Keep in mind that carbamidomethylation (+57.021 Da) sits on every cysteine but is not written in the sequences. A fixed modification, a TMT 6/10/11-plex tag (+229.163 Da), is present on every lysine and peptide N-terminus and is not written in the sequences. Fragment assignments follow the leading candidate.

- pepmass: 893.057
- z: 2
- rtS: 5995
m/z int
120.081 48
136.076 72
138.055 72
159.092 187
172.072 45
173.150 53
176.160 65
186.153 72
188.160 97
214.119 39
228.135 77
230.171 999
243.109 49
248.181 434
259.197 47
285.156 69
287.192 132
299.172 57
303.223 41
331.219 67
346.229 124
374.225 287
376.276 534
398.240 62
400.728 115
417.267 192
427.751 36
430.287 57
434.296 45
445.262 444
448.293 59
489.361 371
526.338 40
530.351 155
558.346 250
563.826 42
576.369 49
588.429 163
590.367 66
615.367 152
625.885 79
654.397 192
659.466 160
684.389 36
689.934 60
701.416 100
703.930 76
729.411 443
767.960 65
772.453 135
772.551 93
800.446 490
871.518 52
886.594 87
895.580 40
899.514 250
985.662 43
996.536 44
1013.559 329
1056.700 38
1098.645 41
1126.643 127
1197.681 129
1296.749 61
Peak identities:
ion	m/z
y1 +K	376.276
y2 +L	489.361
y3 +V	588.429
y4 +A	659.466
y5 +L	772.551
y6 +N	886.594
y7 +V	985.662
y8 +A	1056.700
b1 +G	287.192
b2 +S	374.225
b3 +A	445.262
b4 +L	558.346
b5 +G	615.367
b6 +N	729.411
b7 +A	800.446
b8 +V	899.514
b9 +N	1013.559
b10 +L	1126.643
b11 +A	1197.681
b12 +V	1296.749
b9-NH3	996.536
a1	259.197
a2	346.229
a3	417.267
a4	530.351
a6	701.416
a7	772.453
a8	871.518
a10	1098.645
internal GN	172.072
internal VN	214.119
internal NL	228.135
internal GNA	243.109
internal LGN	285.156
internal NLA	299.172
internal AVNL	398.240
intact tag	230.171
Suggested sequence: GSALGNAVNLAVLK
Certainty: 0.99
Other candidates: -
Modifications: only the fixed ones; Elemental formula: C74[13C]8H143N19[15N]2O22; Cleavages seen: 13 of 13; Measured neutral mass: 1784.099 Da; Order not shown by the fragments: none

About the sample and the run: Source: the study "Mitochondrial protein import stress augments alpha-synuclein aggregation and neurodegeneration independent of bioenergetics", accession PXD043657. Sampled organism(s): Mus musculus. Sample conditions: material: spinal cord, Triton X-100 insoluble fraction; extract: 0.5% Triton X-100 insoluble fraction. Proteins were proteolysed with trypsin. Spectra were acquired on Orbitrap Fusion Lumos.